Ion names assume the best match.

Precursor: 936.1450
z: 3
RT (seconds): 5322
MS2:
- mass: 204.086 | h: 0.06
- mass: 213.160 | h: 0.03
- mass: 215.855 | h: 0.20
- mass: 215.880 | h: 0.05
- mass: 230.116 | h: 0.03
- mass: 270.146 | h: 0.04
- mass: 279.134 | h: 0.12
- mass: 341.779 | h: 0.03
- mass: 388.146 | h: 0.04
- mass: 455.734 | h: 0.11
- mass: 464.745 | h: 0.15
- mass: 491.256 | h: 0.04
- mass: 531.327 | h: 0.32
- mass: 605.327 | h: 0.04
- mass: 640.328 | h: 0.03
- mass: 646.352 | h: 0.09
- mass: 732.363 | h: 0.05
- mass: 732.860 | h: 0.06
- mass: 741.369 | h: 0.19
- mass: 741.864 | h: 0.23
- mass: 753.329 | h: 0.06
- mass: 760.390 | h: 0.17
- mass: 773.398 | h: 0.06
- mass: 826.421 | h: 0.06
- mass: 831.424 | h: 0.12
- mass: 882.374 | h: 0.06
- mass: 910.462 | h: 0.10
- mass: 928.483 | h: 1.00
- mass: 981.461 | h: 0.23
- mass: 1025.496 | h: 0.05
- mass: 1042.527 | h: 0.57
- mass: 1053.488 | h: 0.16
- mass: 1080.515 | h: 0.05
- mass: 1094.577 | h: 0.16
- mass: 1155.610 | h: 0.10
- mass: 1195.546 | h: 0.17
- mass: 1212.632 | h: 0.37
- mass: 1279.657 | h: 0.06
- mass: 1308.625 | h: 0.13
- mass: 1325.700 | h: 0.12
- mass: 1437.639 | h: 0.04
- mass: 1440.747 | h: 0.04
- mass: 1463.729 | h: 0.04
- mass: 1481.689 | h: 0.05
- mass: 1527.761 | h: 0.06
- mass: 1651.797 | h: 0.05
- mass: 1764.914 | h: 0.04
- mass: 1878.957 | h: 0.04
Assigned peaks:
928.48 → y9
1042.53 → y10
1212.63 → y12
531.33 → y5
741.86 → b14^2 isotope
741.37 → b14^2
760.39 → y7
1094.58 → b10
464.75 → y9^2
831.42 → y8
1325.70 → y13
455.73 → b8^2
910.46 → b8
1155.61 → y11
646.35 → y6
826.42 → b16^2
1279.66 → b12
732.86 → b14-NH3^2
773.40 → b7
1527.76 → y15
732.36 → b14-H2O^2
1651.80 → b16
1025.50 → y10-NH3
491.26 → b9^2
1463.73 → b14-H2O
1878.96 → b18
270.15 → b3-H2O
1440.75 → y14
388.15 → internal-NASD
1764.91 → b17
640.33 → b12^2
213.16 → internal-VI
Candidate: SSLKDIEHAINASDIGINPANDGSVIR
ID confidence: confident
Other contenders: nothing close
Formula: C118H196N36O43
Error: -4.5 ppm
Explained intensity: 76%
Bonds covered: 15 of 26
Species: Streptococcus mutans
Stretches of unproven order: S1-E7, N11-A12, G23-R27
Likely also present: GM[+15.9949]ETELDVVEGMQFDR, 2+, precursor 936.41. Ions: y6 753.33, y7 882.37, y9 1080.52, y10 1195.55, y11 1308.63

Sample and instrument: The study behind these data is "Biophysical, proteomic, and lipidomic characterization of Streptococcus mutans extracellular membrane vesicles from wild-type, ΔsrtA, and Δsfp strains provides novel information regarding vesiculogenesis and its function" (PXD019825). Species of origin: Streptococcus mutans serotype C. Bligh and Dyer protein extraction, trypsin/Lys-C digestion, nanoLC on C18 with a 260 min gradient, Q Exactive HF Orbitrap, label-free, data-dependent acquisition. The sample: material: cytoplasmic membrane; medium: Terleckyj defined medium; genotype: srtA deletion. The sample was digested using trypsin. Instrument = Q Exactive HF.